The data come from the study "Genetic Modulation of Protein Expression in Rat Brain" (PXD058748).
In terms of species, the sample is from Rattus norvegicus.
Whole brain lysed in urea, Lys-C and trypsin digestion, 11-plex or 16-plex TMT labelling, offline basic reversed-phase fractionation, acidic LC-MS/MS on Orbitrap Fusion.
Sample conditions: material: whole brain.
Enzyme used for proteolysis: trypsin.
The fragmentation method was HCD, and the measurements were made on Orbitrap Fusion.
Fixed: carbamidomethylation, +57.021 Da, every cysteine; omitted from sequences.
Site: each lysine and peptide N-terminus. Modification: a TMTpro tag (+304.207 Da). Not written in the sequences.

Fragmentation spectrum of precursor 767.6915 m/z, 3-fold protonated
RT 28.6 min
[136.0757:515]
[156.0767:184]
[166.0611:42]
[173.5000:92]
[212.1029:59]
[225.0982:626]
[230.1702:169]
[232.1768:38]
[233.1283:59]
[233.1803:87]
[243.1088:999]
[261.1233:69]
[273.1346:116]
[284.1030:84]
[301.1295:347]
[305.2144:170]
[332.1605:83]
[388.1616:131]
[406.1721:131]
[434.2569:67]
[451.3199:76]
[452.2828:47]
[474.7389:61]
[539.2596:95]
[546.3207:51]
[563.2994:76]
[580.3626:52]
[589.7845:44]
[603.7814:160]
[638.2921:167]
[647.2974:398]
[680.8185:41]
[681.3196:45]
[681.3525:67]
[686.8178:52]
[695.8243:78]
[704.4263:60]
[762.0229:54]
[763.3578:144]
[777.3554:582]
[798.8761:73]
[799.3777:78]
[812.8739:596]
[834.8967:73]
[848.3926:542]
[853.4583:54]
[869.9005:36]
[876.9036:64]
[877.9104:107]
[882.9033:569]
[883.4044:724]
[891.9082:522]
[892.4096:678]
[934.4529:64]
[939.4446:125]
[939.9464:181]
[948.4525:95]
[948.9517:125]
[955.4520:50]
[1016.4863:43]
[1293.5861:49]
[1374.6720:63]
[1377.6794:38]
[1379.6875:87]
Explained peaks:
| m/z | ion |
|---|---|
| 243.1088 | y(2) |
| 406.1721 | y(3) |
| 434.2569 | b(1) |
| 563.2994 | b(2) |
| 474.7389 | b(5)(2+) |
| 539.2596 | b(6)(2+) |
| 603.7814 | b(7)(2+) |
| 1293.5861 | b(8) |
| 647.2974 | b(8)(2+) |
| 695.8243 | b(9)(2+) |
| 777.3554 | b(10)(2+) |
| 812.8739 | b(11)(2+) |
| 848.3926 | b(12)(2+) |
| 891.9082 | b(13)(2+) |
| 225.0982 | y(2)-H2O |
| 388.1616 | y(3)-H2O |
| 638.2921 | b(8)-H2O(2+) |
| 686.8178 | b(9)-H2O(2+) |
| 882.9033 | b(13)-H2O(2+) |
| 939.4446 | b(14)-H2O(2+) |
| 762.0229 | parent-NH3(3+) |
| 233.1283 | internal PY-CO |
| 261.1233 | internal PY |
| 273.1346 | internal YH-CO |
| 301.1295 | internal YH |
| 332.1605 | internal PYA |
| 136.0757 | imm(Y) |
| 305.2144 | cleaved tag |
| 883.4044 | b(13)-H2O(2+) 13C |
| 892.4096 | b(13)(2+) 13C |
| 939.9464 | b(14)-H2O(2+) 13C |
Match: EENRDEESPYAASLYHS (near certain)
Mods: only the fixed ones; Chemical formula: C92[13C]7H146N24[15N]2O37; Error: +0.4 ppm; Explained intensity: 79%; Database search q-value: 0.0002; Residues whose order the peaks leave open: N3-D5, H16-S17